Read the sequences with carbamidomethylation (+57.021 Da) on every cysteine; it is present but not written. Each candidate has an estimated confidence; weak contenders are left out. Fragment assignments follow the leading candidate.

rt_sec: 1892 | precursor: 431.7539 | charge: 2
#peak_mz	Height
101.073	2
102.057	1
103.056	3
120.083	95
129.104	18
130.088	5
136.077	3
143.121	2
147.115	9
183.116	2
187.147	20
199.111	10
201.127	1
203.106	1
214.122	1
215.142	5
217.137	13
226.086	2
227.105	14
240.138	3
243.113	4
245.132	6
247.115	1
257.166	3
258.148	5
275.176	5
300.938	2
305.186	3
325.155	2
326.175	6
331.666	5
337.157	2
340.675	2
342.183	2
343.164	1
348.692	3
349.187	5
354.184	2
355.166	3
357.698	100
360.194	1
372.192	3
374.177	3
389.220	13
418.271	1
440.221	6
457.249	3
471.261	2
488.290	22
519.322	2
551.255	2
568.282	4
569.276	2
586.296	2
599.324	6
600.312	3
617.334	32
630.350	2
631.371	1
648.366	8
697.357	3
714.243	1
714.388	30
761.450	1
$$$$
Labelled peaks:
| m/z | ion |
|---|---|
| 147.115 | y1 |
| 305.186 | y3 |
| 418.271 | y4 |
| 519.322 | y5 |
| 648.366 | y6 |
| 761.450 | y7 |
| 215.142 | b2 |
| 129.104 | y1-H2O |
| 130.088 | y1-NH3 |
| 201.127 | y4-NH3^2 |
| 630.350 | y6-H2O |
| 326.175 | b3-H2O |
| 187.147 | a2 |
| 102.057 | immonium E |
Best candidate: TLETIGTK
Estimated confidence: 0.90
PTMs: none
Formula: C37H67N9O14
Monoisotopic mass: 861.4807 Da
Precursor mass error: +14.5 ppm
Intensity explained: 16%
Cleavages seen: 6 of 7
Neutral mass: 861.493 Da
Stretches of unproven order: G6-T7
Probably co-isolated: FPEVNQK, 2+, precursor 431.23. Ions: b2 245.132, y2 275.176, b3 374.177, y3 389.220, y4 488.290, y5 617.334, y6 714.388

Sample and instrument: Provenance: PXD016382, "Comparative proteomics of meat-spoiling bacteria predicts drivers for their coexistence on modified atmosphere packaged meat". Sample details: material: bacterial cells; medium: meat simulation medium; time: exponential growth phase. The protease used was trypsin. Mass spectrometer Q Exactive HF-X, fragmentation HCD.